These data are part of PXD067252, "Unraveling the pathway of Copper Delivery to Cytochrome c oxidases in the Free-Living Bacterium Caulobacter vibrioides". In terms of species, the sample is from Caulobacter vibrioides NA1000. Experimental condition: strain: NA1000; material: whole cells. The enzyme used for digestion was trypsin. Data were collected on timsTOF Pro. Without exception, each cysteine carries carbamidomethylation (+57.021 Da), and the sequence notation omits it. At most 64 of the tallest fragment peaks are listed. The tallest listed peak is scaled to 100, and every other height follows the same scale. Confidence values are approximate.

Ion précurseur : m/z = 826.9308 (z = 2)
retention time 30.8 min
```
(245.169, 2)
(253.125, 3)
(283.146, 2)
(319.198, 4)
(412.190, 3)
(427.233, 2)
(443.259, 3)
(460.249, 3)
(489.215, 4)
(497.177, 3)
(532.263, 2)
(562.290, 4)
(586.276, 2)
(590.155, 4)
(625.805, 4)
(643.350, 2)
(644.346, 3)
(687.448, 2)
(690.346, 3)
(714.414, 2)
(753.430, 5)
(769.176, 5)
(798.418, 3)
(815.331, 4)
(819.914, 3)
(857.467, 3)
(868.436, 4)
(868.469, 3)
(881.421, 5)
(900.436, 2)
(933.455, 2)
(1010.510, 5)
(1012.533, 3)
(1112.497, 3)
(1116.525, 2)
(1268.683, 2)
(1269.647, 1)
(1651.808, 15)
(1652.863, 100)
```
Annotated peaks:
753.43 → y7
868.44 → y8
1010.51 → y10
643.35 → b7
900.44 → b10
1112.50 → b12
625.81 → b14-H2O++
Candidate: KDAAGSIAADPDGVIPR [low, 60%]
Precursor neutral mass: 1651.847 Da